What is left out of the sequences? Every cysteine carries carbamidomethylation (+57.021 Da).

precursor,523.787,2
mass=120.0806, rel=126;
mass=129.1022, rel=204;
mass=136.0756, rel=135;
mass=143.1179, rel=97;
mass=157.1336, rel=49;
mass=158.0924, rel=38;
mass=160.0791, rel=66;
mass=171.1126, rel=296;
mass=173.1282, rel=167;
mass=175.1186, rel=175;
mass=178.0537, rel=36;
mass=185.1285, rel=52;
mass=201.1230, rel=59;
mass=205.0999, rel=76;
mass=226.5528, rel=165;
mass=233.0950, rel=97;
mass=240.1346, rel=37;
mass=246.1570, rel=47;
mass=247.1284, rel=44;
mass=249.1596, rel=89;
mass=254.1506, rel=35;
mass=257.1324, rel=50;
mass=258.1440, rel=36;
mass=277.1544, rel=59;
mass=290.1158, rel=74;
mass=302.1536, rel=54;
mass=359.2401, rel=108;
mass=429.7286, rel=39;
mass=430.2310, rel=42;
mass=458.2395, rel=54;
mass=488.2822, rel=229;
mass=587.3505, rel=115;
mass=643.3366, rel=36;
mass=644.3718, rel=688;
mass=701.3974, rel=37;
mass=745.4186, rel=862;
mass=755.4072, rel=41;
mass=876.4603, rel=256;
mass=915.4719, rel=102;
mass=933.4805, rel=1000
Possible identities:
1. IGMTGVELAR | high
Chemical formula: C44H79N13O14S
Monoisotopic mass: 1045.5590 Da
Bond coverage: 9 of 9
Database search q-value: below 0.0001
Organism: Fervidobacterium pennivorans
Residues whose order the peaks leave open: none
Peak annotations:
mass=120.0806, rel=126, label=?;
mass=129.1022, rel=204, label=?;
mass=136.0756, rel=135, label=?;
mass=143.1179, rel=97, label=a2;
mass=157.1336, rel=49, label=internal LA-CO;
mass=158.0924, rel=38, label=y1-NH3;
mass=160.0791, rel=66, label=?;
mass=171.1126, rel=296, label=b2;
mass=173.1282, rel=167, label=?;
mass=175.1186, rel=175, label=y1;
mass=178.0537, rel=36, label=?;
mass=185.1285, rel=52, label=internal LA;
mass=201.1230, rel=59, label=?;
mass=205.0999, rel=76, label=internal MT-CO;
mass=226.5528, rel=165, label=?;
mass=233.0950, rel=97, label=internal MT;
mass=240.1346, rel=37, label=internal TGV-H2O;
mass=246.1570, rel=47, label=y2;
mass=247.1284, rel=44, label=?;
mass=249.1596, rel=89, label=?;
mass=254.1506, rel=35, label=?;
mass=257.1324, rel=50, label=?;
mass=258.1440, rel=36, label=internal TGV;
mass=277.1544, rel=59, label=?;
mass=290.1158, rel=74, label=internal GMT;
mass=302.1536, rel=54, label=b3;
mass=359.2401, rel=108, label=y3;
mass=429.7286, rel=39, label=y8-H2O^2;
mass=430.2310, rel=42, label=y8-H2O^2 isotope;
mass=458.2395, rel=54, label=y9-H2O^2;
mass=488.2822, rel=229, label=y4;
mass=587.3505, rel=115, label=y5;
mass=643.3366, rel=36, label=?;
mass=644.3718, rel=688, label=y6;
mass=701.3974, rel=37, label=?;
mass=745.4186, rel=862, label=y7;
mass=755.4072, rel=41, label=?;
mass=876.4603, rel=256, label=y8;
mass=915.4719, rel=102, label=y9-H2O;
mass=933.4805, rel=1000, label=y9

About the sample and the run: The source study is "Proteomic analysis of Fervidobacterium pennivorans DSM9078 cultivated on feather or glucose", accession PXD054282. Origin (species): Fervidobacterium pennivorans DSM 9078. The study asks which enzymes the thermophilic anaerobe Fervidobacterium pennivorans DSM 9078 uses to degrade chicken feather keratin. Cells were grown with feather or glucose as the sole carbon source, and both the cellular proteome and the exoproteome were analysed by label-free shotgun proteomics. Recorded for this sample: strain: DSM 9078; genome: CP003260. Proteins were proteolysed with trypsin. The spectra were recorded on Orbitrap Exploris 480.